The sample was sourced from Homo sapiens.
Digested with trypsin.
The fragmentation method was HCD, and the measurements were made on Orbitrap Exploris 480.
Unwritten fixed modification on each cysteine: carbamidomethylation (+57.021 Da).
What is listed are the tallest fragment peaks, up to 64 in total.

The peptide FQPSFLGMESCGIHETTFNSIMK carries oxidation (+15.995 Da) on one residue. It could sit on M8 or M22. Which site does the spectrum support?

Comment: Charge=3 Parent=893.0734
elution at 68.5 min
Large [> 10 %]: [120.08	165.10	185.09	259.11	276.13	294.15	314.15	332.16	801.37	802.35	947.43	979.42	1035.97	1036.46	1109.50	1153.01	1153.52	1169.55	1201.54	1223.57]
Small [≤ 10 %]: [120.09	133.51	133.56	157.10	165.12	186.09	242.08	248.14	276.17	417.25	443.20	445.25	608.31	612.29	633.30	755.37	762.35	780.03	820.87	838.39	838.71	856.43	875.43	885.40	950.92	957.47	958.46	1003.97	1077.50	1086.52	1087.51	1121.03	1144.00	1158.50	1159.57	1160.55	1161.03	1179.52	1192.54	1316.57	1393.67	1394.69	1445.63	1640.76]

The modified residue is M22: FQPSFLGMESCGIHETTFNSIM[+15.9949]K. y2 at 294.15, y8 at 957.47 and y10 at 1223.57 can be matched with the modification on M22, but not with it on M8.

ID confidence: 99%
Identified fragments: 120.08 -> imm. F, 157.10 -> internal PS-28, 185.09 -> internal PS, 248.14 -> a2, 259.11 -> b2-17, 276.13 -> b2, 294.15 -> y2, 314.15 -> internal PSF-18, 332.16 -> internal PSF, 443.20 -> b4-17, 445.25 -> internal PSFL, 608.31 -> y5, 612.29 -> y10(2+), 633.30 -> internal PSFLGM, 755.37 -> y6, 801.37 -> y21(3+), 820.87 -> y14(2+), 856.43 -> y7, 885.40 -> y15(2+), 947.43 -> y17-64(2+), 950.92 -> y16(2+), 957.47 -> y8, 979.42 -> y17(2+), 1003.97 -> y18-64(2+), 1035.97 -> y18(2+), 1077.50 -> y19-64(2+), 1086.52 -> y9, 1109.50 -> y19(2+), 1144.00 -> y20-18(2+), 1153.01 -> y20(2+), 1159.57 -> y10-64, 1169.55 -> y21-64(2+), 1192.54 -> b21(2+), 1201.54 -> y21(2+), 1223.57 -> y10, 1393.67 -> y12, 1394.69 -> y12 iso1, 1640.76 -> y14